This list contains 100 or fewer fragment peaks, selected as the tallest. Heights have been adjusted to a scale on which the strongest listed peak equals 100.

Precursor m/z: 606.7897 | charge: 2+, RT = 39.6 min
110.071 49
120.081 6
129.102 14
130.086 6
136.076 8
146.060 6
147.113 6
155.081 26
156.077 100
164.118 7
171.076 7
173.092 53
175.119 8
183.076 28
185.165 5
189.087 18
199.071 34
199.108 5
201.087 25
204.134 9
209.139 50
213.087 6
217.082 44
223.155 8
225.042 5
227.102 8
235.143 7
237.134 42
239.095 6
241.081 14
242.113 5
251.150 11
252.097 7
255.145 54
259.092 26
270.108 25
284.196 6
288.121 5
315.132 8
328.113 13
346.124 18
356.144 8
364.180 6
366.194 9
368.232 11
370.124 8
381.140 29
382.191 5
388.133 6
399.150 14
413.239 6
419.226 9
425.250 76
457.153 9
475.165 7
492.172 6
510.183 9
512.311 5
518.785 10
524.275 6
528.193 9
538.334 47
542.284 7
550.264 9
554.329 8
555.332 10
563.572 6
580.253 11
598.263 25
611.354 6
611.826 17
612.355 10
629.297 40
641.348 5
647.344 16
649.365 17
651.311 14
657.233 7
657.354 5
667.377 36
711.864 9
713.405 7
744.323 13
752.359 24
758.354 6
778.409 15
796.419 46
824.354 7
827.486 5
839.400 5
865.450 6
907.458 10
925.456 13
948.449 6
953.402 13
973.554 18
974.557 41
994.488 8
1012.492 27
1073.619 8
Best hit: EASEEELGLVH (prob. 99%)
PTMs: none
Molecular formula: C51H81N13O21
Error: -1.8 ppm
Share of listed intensity explained: 57%
Cleavages seen: 9 of 10
Species: Homo sapiens
Observed mass: 1211.565 Da
Stretches of unproven order: E1-A2
Peak identities: y1 (156.077) | y4 (425.250) | y2 (255.145) | a2 (173.092) | imm H (110.071) | y5 (538.334) | y7 (796.419) | int SE (217.082) | y2-H2O (237.134) | y6 (667.377) | int SE-H2O (199.071) | b2-H2O (183.076) | y9 (1012.492) | int EE (259.092) | b2 (201.087) | b3-H2O (270.108) | int SEE (346.124) | int SE-CO (189.087) | y6-H2O (649.365) | y7-H2O (778.409) | int EE-H2O (241.081) | b4-H2O (399.150) | y8 (925.456) | int SEE-H2O (328.113) | y3 (368.232) | y8-H2O (907.458) | b5-H2O (528.193) | y9-H2O (994.488) | int EEE-H2O (370.124) | b6-H2O (657.233) | int SEEE (475.165) | int EEE (388.133) | int ELGL (413.239) | int LGL (284.196) | b3 (288.121)

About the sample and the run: The biological source of the sample is Homo sapiens. The fragments were produced by HCD.